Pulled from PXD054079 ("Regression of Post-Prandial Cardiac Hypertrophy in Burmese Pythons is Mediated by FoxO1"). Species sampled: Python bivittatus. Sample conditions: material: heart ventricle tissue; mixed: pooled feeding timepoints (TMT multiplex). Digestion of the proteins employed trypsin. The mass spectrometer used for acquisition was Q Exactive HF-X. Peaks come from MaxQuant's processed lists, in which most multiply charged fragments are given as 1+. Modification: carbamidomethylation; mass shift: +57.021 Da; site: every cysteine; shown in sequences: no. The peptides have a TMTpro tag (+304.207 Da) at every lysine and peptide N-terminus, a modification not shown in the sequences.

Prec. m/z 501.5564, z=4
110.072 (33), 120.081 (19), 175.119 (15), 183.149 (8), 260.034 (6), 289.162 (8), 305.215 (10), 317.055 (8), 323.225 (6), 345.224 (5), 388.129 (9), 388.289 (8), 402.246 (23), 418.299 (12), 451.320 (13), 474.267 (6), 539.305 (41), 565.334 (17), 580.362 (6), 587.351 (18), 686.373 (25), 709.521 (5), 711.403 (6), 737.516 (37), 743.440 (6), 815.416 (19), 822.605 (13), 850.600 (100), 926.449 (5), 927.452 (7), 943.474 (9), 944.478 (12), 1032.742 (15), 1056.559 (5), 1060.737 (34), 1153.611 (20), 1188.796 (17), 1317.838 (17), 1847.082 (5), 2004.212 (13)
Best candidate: KLPIQEFHLNR
Confidence: secure
Modifications: only the fixed ones
Precursor mass error: -0.4 ppm
Backbone bonds with an ion: 10 of 10
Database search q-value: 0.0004
Taxon: Python bivittatus
Observed mass: 2002.196 Da
Peaks accounted for:
110.072 → imm(H)
120.081 → imm(F)
175.119 → y1
289.162 → y2
305.215 → whole tag
402.246 → y3
539.305 → y4
686.373 → y5
709.521 → a1
737.516 → b1
815.416 → y6
822.605 → a2
850.600 → b2
926.449 → y7-NH3
943.474 → y7
1032.742 → a4
1056.559 → y8
1060.737 → b4
1153.611 → y9
1188.796 → b5
1317.838 → b6